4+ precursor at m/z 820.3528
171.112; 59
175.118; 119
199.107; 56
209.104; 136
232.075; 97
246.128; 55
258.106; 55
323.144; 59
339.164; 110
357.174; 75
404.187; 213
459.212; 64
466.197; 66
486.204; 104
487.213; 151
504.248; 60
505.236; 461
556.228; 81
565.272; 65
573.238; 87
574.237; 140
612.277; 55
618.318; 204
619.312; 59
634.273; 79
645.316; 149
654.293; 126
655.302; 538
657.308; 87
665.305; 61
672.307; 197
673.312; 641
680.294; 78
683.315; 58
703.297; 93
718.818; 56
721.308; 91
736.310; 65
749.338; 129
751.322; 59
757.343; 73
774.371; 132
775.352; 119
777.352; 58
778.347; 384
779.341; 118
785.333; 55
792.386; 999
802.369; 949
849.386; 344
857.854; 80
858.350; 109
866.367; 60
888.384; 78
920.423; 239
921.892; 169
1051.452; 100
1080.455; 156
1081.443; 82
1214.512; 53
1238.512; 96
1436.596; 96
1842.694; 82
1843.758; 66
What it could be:
1) AADAHVDAHYYEQNEQPTGTC[Carbamidomethyl]AAC[Carbamidomethyl]ITGGN[Deamidated]R (0.95)
Modifications: carbamidomethylation on C21, carbamidomethylation on C24 and deamidation on N29 | Theoretical neutral mass: 3277.3789 Da | Error: +1.0 ppm | Explained intensity: 34% | Bonds covered: 20 of 29 | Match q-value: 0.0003 | Protein: Adenosine kinase (Adk, Q64640) | Location: 119-148 | Stretches of unproven order: A1-D3, A4-H5, E12-Q13, N14-E15, P17-T18, G19-T20, G27-N29
Peak assignments:
505.236: y5
778.347: y7
849.386: y8
920.423: y9
404.187: y4
618.318: y6
921.892: b16(2+)
1080.455: y10
175.118: y1
858.350: b15(2+) M+1
1051.452: b10
1238.512: y12
857.854: b15(2+)
680.294: b7
888.384: b9
357.174: int. PTGT
466.197: b5
565.272: b6
736.310: b13(2+)
751.322: b8
718.818: y14(2+)
258.106: b3
1214.512: b11

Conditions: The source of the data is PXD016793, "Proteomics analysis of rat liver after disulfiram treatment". The sample was prepared from Rattus norvegicus. The sample: strain: Sprague-Dawley; material: liver; treatment: none (standard diet alone); dose: 0 mg/kg body weight; medium: standard diet; time: 12 weeks. Enzyme: trypsin. Fragmentation by HCD; spectra measured on Q Exactive.